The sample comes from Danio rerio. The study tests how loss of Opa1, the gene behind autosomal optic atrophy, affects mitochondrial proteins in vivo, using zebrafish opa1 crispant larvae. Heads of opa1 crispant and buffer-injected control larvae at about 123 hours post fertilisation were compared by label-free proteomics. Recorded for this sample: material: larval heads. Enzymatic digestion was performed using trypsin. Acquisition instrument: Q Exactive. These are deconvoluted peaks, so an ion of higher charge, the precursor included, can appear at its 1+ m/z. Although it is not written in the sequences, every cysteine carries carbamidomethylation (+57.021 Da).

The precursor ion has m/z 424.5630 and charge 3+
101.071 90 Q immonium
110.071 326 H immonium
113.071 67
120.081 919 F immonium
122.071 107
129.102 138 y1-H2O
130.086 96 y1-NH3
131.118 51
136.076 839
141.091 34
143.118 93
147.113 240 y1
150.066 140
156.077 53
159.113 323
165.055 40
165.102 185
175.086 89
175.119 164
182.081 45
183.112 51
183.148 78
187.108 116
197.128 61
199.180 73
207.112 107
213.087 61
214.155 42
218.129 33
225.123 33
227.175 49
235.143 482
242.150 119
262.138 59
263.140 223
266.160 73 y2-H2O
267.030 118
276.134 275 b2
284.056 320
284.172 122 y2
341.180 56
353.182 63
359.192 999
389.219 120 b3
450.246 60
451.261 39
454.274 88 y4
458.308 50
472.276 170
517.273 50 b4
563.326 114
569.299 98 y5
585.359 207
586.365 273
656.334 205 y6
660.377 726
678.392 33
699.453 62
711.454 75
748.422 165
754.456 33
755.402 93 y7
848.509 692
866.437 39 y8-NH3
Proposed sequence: FQLQVSDGLHK, 99%
PTMs: none; Formula: C57H90N16O17; Calculated mass: 1270.6670 Da; Matched intensity: 27%; Protein match: Chondroitin sulfate proteoglycan 4 isoform X1 (cspg4, A0AC58IX25); Observed mass: 1270.667 Da; Order not shown by the fragments: F1-Q2, G8-L9